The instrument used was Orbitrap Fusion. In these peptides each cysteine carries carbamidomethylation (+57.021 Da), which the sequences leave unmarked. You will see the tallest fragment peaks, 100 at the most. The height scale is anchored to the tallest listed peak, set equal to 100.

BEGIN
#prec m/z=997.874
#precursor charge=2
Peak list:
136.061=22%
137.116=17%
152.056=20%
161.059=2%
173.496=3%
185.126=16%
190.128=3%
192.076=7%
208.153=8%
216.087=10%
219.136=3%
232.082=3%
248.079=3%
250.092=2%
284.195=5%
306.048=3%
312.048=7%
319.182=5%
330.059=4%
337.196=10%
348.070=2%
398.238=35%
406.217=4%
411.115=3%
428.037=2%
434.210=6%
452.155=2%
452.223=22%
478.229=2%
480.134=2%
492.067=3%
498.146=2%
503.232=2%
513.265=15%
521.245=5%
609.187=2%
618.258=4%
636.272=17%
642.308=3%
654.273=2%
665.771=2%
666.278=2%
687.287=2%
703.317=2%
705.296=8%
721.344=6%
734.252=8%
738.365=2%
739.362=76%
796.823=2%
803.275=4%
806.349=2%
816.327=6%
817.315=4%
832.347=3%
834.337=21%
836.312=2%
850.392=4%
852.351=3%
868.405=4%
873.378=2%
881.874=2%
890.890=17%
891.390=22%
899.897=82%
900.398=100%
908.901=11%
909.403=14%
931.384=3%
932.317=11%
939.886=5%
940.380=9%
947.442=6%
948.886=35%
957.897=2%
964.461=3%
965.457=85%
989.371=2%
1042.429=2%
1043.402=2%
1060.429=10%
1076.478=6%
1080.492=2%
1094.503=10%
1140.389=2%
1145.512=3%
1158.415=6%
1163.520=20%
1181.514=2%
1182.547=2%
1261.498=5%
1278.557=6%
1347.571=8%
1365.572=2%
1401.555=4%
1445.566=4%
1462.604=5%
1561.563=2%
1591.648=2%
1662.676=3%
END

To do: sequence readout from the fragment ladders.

Since the precursor at m/z 997.874 has charge 2+, its neutral mass is 1993.733 Da.

Starting from water plus a proton (19.018), the y series reads from the C-terminus:
y1 185.126: +166.108 = R(+10.01)
y2 284.195: +99.069 = V
y3 398.238: +114.043 = N
y4 513.265: +115.027 = D
y5 642.308: +129.043 = E
y6 739.362: +97.054 = P
y7 868.405: +129.043 = E
y8 965.457: +97.052 = P
y9 1094.503: +129.046 = E
y10 1261.498: +166.995 = S(+79.97)
Difference between MH+ and the last y ion: 733.24 = a gap (residues unknown)

b series | from N-terminus | start H+ (1.007):
b(n) 208.153: +207.146 = a gap (residues unknown)
b(n) 337.196: +129.043 = E
b(n) 452.223: +115.027 = D
b(n) 734.252: +282.029 = a gap (residues unknown)

Partial sequence: <gap 207.146>ED<gap 282.029>S(+79.97)EPEPEDNVR(+10.01).

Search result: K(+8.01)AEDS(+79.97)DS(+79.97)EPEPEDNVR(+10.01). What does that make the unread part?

207.146: K(+8.01)A, 207.146 by calculation
282.029: S(+79.97)D, 282.025 by calculation
The peptide's calculated mass is 1993.731 Da.

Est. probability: 0.99
Fragment matches: y8 965.46; y6 739.36; y3 398.24; precursor-98^2 948.89; b4 452.22; y10-98 1163.52; b6-98 636.27; y1 185.13; y4 513.27; b8-98 932.32; b3 337.20; y9 1094.50; b2 208.15; b6 734.25; y8-18 947.44; y6-18 721.34; b4-18 434.21; b10-98 1158.42; y11-98 1278.56; b5-98 521.25; b3-18 319.18; y10 1261.50; y2 284.20; y7 868.41; b7-98 803.28; y7-18 850.39; y5 642.31